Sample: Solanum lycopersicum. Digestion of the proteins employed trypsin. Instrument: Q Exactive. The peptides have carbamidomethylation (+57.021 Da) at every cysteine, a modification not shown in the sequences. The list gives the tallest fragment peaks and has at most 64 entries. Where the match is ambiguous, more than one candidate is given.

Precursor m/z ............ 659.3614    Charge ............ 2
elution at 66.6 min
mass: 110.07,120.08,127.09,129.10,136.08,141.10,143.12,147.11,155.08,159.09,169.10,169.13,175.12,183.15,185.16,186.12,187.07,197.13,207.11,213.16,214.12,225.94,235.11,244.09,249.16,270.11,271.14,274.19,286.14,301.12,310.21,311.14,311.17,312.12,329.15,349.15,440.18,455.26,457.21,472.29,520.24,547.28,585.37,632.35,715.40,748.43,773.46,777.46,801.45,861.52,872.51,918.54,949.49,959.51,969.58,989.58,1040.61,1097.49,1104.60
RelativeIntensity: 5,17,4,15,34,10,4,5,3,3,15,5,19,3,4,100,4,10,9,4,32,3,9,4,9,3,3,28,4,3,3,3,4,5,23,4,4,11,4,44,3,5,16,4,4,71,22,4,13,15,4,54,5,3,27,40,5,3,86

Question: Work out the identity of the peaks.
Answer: 136.08 immonium Y | 169.13 int. PV-CO | 175.12 y1 | 186.12 a2 | 187.07 int. DA | 197.13 int. PV | 214.12 b2 | 244.09 int. DAG | 286.14 int. VDA | 310.21 int. IPV | 311.14 b3-H2O | 312.12 b3-NH3 | 329.15 b3 | 440.18 b5-NH3 | 455.26 y4-NH3 | 457.21 b5 | 472.29 y4 | 585.37 y5 | 748.43 y6 | 861.52 y7 | 918.54 y8 | 989.58 y9 | 1104.60 y10

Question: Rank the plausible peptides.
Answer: NVDAGIYIPVTR 99%

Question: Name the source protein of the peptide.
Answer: Inositol-pentakisphosphate 2-kinase (A0A3Q7GB18), residues 98 to 109.

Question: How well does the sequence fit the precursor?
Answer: Using the theoretical m/z of 659.3617, one obtains an error of -0.5 ppm.

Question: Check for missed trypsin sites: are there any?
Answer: None were missed.